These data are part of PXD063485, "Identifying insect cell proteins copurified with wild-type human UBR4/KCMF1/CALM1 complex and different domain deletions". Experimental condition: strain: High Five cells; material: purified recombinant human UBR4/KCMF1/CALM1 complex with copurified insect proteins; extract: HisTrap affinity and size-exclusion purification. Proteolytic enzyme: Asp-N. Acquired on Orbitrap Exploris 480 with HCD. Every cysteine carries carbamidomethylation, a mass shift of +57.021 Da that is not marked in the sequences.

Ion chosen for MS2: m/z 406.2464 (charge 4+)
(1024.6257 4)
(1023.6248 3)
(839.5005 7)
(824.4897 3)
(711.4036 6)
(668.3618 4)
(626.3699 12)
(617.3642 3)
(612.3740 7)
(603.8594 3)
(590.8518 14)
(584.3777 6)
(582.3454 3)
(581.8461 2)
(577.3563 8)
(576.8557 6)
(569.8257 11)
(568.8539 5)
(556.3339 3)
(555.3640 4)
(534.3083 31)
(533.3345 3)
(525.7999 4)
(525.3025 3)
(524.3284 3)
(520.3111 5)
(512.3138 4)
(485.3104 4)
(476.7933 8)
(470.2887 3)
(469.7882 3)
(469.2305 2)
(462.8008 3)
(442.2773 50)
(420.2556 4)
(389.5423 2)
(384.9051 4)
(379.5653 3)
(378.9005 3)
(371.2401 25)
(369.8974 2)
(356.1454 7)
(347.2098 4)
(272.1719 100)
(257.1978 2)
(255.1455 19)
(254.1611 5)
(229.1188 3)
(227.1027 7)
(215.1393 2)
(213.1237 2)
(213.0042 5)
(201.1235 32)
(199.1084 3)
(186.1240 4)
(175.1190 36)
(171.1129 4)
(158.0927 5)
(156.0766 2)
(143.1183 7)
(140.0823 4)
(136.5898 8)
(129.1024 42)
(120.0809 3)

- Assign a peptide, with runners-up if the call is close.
    DIKKVKPEEIAVPR | 0.99

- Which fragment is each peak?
  136.5898 is y2²⁺, 143.1183 is internal-AV-CO, 158.0927 is y1-NH3, 171.1129 is internal-AV, 175.1190 is y1, 186.1240 is y3²⁺, 199.1084 is internal-PE-CO, 201.1235 is a2, 227.1027 is internal-PE, 229.1188 is b2, 254.1611 is y2-H2O, 255.1455 is y2-NH3, 257.1978 is internal-KK, 272.1719 is y2, 356.1454 is internal-PEE, 371.2401 is y3, 442.2773 is y4, 469.2305 is internal-PEEI, 469.7882 is b8²⁺, 470.2887 is b8²⁺ iso1, 485.3104 is b4, 525.3025 is b9-H2O²⁺, 525.7999 is b9-NH3²⁺, 534.3083 is b9²⁺, 555.3640 is y5, 581.8461 is b10-H2O²⁺, 582.3454 is b10-H2O²⁺ iso1, 584.3777 is b5, 590.8518 is b10²⁺, 617.3642 is b11-H2O²⁺, 626.3699 is b11²⁺

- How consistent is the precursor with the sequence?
  Against the calculated m/z of 406.2463, the error is +0.1 ppm.

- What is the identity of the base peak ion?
  That's y2 at m/z 272.1719, in other words the last 2 residues (PR), charge 1+.